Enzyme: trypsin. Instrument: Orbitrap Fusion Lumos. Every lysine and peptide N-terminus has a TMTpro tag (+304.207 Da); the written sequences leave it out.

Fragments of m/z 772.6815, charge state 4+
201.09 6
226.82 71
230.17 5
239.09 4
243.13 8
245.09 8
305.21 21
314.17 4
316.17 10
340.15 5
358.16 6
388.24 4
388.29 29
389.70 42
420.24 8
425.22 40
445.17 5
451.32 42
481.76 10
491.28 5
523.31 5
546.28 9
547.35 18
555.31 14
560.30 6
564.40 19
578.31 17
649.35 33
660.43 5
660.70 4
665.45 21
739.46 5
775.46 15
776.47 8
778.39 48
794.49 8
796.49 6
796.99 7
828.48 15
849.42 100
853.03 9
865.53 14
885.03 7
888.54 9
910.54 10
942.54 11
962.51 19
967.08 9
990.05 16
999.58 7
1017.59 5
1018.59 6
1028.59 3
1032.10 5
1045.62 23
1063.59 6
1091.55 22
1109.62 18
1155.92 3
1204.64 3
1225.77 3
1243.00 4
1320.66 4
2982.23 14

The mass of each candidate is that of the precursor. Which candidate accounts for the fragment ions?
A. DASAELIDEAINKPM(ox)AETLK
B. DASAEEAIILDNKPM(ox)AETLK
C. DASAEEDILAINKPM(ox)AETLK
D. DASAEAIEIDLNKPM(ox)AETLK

Which one? D, DASAEAIEIDLNKPM(ox)AETLK.

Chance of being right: 99%
Matched peaks: 451.32: y1 +K; 564.40: y2 +L; 665.45: y3 +T; 794.49: y4 +E; 865.53: y5 +A; 1109.62: y7 +PM(ox); 555.31: y7^2+; 828.48: y9^2+ +NK; 885.03: y10^2+ +L; 942.54: y11^2+ +D; 1063.59: y13^2+ +EI; 420.24: b1 +D; 491.28: b2 +A; 578.31: b3 +S; 649.35: b4 +A; 778.39: b5 +E; 849.42: b6 +A; 962.51: b7 +I; 1091.55: b8 +E; 1204.64: b9 +I; 990.05: b13^2+; 1045.62: y7-CH4SO; 523.31: y7-CH4SO^2+; 796.49: y9-CH4SO^2+; 853.03: y10-CH4SO^2+; 910.54: y11-CH4SO^2+; 560.30: b3-H2O; 201.09: int AE; 243.13: int IE; 245.09: int PM(ox); 314.17: int EAI; 340.15: int EID-H2O; 358.16: int EID; 445.17: int PM(ox)AE; 547.35: int NK; 660.43: int LNK; 775.46: int DLNK; 305.21: tag ion; 796.99: y9-CH4SO^2+ iso1